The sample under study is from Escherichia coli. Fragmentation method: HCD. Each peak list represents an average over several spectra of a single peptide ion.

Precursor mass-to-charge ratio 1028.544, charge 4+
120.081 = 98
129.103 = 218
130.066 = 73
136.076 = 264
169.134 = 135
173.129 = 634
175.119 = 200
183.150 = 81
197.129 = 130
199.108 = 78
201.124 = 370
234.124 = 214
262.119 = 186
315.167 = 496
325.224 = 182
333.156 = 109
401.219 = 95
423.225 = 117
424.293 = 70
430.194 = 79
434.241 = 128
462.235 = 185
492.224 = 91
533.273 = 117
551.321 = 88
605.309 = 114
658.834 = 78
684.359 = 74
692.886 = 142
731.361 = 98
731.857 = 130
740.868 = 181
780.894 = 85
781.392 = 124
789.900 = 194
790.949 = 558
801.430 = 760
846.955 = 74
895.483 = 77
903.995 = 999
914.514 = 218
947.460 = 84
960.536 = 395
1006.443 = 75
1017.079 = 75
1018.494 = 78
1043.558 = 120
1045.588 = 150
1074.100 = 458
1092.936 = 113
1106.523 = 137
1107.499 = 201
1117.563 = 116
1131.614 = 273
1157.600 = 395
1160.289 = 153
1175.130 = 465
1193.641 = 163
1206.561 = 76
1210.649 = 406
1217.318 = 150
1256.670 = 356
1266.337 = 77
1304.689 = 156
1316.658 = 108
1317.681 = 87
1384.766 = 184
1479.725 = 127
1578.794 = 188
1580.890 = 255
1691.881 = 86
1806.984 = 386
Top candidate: SLNFATSDNRPLYVIASDGGLLPEPVKVNELPVLMGER
Est. probability: 99%
Bonds covered: 26 of 37
Fragment annotation:
  120.081 imm F
  136.076 imm Y
  169.134 internal PV-28
  173.129 a2
  175.119 y1
  197.129 internal PV
  201.124 b2
  234.124 internal NF-28
  262.119 internal NF
  315.167 b3
  325.224 internal PVK
  333.156 internal NFA
  401.219 y7^2
  423.225 internal PEPV
  424.293 internal PVKV
  434.241 a4
  462.235 b4
  492.224 y4
  533.273 b5
  551.321 internal PEPVK
  605.309 y5
  658.834 b12^2
  692.886 y12^2
  731.361 b13-18^2
  731.857 b13-17^2
  780.894 b14-18^2
  781.392 b14-17^2
  789.900 b14^2
  790.949 y14^2
  801.430 y7
  846.955 y15-17^2
  895.483 y16-17^2
  903.995 y16^2
  914.514 y8
  960.536 y17^2
  1017.079 y18^2
  1043.558 y9
  1045.588 y19^2
  1074.100 y20^2
  1106.523 b10
  1131.614 y21^2
  1157.600 y10
  1175.130 y22^2
  1193.641 y33^3
  1210.649 y23^2
  1217.318 y34^3
  1256.670 y11
  1266.337 y35^3
  1316.658 b12
  1317.681 b12+i
  1384.766 y12
  1479.725 b13
  1578.794 b14
  1580.890 y14
  1691.881 b15
  1806.984 y16